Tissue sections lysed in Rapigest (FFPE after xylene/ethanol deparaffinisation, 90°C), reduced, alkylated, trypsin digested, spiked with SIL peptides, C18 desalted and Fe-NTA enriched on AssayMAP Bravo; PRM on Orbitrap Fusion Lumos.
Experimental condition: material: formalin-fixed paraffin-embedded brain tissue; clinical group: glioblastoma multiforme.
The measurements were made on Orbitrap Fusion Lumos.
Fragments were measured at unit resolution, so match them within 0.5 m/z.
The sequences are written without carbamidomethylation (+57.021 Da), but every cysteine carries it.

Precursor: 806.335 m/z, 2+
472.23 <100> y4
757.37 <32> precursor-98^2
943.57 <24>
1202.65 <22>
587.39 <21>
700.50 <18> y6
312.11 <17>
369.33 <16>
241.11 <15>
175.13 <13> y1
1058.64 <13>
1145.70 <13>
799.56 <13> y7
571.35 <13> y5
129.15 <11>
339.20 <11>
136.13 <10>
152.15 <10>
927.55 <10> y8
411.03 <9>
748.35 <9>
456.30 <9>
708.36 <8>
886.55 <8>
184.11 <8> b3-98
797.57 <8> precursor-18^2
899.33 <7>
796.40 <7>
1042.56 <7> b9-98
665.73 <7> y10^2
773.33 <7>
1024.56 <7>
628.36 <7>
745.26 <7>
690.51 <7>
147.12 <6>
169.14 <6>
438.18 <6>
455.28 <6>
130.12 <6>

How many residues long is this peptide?
13 residues.

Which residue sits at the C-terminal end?
Arginine, symbol R.

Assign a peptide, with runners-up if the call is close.
- S[Phospho]GGY[Phospho]CKVEVPSLR (99%)

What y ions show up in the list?
y1, y4, y5, y6, y7, y8 and y10.

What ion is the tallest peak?
Ion: y4. m/z: 472.23. Corresponds to the last 4 residues (PSLR), charge 1+.